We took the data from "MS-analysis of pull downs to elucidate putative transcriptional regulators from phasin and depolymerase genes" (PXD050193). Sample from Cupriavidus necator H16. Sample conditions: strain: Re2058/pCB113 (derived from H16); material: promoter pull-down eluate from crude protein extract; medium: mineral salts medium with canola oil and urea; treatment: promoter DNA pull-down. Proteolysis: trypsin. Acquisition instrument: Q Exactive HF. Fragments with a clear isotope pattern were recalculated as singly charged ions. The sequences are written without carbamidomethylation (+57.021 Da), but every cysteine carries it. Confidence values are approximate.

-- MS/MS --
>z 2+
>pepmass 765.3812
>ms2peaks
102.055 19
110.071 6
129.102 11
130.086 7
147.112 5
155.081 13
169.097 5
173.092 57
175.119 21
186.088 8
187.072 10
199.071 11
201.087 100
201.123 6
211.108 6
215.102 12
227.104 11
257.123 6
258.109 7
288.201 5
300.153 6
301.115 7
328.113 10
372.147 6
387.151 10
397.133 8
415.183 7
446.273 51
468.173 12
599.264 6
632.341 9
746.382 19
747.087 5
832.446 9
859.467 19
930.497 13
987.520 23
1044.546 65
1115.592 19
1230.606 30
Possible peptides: {"AEVDAGGALNADGTLR": 0.99}
Modified residues: none | Error: -0.2 ppm | Share of listed intensity explained: 76% | Backbone bonds with an ion: 12 of 15 | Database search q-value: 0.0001 | Species: Cupriavidus necator | Measured neutral mass: 1528.748 Da
Peak assignments:
- immonium E, 102.055
- a2, 173.092
- y1, 175.119
- NA internal, 186.088
- DA internal, 187.072
- b2, 201.087
- VD internal, 215.102
- AGGA internal, 257.123
- y2, 288.201
- b3, 300.153
- NAD internal, 301.115
- b4, 415.183
- y4, 446.273
- y6, 632.341
- y7, 746.382
- y8, 859.467
- y9, 930.497
- y10, 987.520
- y11, 1044.546
- y12, 1115.592
- y13, 1230.606